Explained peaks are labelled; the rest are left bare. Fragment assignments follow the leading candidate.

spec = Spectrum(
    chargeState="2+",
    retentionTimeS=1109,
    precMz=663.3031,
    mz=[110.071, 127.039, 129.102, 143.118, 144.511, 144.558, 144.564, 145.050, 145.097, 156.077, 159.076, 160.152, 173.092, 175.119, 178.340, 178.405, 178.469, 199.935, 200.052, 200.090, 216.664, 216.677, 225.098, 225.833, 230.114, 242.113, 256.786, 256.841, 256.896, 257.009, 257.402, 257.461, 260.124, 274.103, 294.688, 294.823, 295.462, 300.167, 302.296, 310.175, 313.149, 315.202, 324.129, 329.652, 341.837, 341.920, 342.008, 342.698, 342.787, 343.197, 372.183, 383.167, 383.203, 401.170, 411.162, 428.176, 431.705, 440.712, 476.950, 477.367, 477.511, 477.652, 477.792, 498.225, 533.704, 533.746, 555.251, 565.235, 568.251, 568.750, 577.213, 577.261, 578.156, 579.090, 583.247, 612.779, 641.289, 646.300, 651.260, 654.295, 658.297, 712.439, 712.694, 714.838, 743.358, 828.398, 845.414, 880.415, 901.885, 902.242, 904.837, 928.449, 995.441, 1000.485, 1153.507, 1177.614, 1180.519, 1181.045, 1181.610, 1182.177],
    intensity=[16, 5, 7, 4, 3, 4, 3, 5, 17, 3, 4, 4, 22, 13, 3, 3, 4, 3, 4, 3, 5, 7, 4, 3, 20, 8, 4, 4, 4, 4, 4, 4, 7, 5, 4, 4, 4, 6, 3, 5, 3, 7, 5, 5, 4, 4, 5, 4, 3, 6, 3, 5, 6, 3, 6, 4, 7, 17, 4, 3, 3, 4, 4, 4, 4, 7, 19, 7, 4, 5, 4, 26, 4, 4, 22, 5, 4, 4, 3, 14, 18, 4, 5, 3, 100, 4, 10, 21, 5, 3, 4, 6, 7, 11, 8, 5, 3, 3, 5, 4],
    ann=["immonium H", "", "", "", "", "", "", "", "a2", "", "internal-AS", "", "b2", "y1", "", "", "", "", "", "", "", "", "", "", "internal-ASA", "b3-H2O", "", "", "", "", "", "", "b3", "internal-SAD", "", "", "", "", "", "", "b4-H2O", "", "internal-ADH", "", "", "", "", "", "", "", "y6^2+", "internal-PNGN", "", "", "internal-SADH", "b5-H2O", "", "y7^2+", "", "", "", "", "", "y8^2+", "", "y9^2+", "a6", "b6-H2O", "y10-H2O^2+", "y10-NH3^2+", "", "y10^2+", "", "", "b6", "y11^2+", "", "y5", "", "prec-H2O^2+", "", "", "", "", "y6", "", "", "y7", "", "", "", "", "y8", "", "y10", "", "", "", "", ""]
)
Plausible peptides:
#1 TASADHPNGNWR (firm)
PTMs: none; Molecular formula: C55H80N20O19; Monoisotopic mass: 1324.5909 Da; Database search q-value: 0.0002; Protein: Vacuolar transporter chaperone complex subunit 4 (A0A0F7SEC0); Position in protein: 444-455; Protein's organism: Phaffia rhodozyma; Residues the ladder does not order: N8-W11

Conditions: The specimen is from Phaffia rhodozyma. Experimental condition: strain: CBS 6938; genotype: wild type; material: cells; time: 12 h culture; extract: K-ε-GG ubiquitin remnant peptide enrichment. The proteins were cleaved with trypsin. Instrument: Q Exactive HF-X; fragmentation: HCD.